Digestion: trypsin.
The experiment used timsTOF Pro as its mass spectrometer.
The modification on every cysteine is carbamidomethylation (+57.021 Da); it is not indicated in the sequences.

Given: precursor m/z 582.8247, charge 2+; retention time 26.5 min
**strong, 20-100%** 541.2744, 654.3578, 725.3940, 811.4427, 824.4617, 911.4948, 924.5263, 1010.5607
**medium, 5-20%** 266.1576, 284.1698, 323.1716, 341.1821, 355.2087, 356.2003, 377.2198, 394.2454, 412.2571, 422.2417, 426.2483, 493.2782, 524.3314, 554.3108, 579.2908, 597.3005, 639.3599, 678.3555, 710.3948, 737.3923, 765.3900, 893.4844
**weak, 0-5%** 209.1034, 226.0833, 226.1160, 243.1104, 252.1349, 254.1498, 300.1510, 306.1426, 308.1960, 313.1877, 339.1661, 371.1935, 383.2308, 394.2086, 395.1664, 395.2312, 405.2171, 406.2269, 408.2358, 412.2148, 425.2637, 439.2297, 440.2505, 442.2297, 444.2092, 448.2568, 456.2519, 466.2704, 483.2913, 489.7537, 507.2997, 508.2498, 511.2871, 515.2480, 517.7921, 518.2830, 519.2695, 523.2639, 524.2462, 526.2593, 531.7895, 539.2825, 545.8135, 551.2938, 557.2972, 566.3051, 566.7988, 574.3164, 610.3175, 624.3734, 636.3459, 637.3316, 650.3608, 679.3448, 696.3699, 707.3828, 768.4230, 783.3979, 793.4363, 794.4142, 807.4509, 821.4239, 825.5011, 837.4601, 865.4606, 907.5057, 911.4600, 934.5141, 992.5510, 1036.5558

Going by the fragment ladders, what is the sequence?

For the precursor at m/z 582.8247 in charge state 2+, the neutral mass is 1163.635 Da.

y ladder, read from the C-terminal end, beginning with water plus a proton (19.018):
y2 284.1698: +265.1520 = a mass that would fit H + K
y3 355.2087: +71.0389 = A
y4 426.2483: +71.0396 = A
y5 541.2744: +115.0261 = D
y6 654.3578: +113.0834 = L/I
y7 725.3940: +71.0362 = A
y8 824.4617: +99.0677 = V
y9 911.4948: +87.0331 = S
y10 1010.5607: +99.0659 = V
Difference between MH+ and the last y ion: 154.08 = a mass that would fit G + P

The b series goes from the N-terminus, and its starting value is a proton (1.007):
b 254.1498: +253.1425 = a mass that would fit P + R
b 341.1821: +87.0323 = S
b 440.2505: +99.0684 = V
b 511.2871: +71.0366 = A
b 624.3734: +113.0863 = L/I

What the steps support is [gap 154.08]VSVALDAA[gap 265.1520]; they leave the rest open. I and L are not distinguished.

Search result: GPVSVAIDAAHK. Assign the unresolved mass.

- GP: calculated 154.074, observed 154.08
- HK: calculated 265.154, observed 265.1520
The whole peptide comes to 1163.630 Da, against 1163.635 measured.

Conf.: 99%
Ion assignments: 209.1034: int AH, 254.1498: b3, 284.1698: y2, 313.1877: a4, 323.1716: b4-H2O, 341.1821: b4, 355.2087: y3, 371.1935: int AIDA, 383.2308: int PVSV, 395.1664: int DAAH, 408.2358: y4-H2O, 412.2571: a5, 422.2417: b5-H2O, 426.2483: y4, 440.2505: b5, 456.2519: y9++, 483.2913: a6, 493.2782: b6-H2O, 511.2871: b6, 523.2639: y5-H2O, 524.2462: y5-NH3, 541.2744: y5, 554.3108: y11++, 624.3734: b7, 636.3459: y6-H2O, 637.3316: y6-NH3, 654.3578: y6, 707.3828: y7-H2O, 725.3940: y7, 824.4617: y8, 893.4844: y9-H2O, 911.4948: y9, 992.5510: y10-H2O, 1010.5607: y10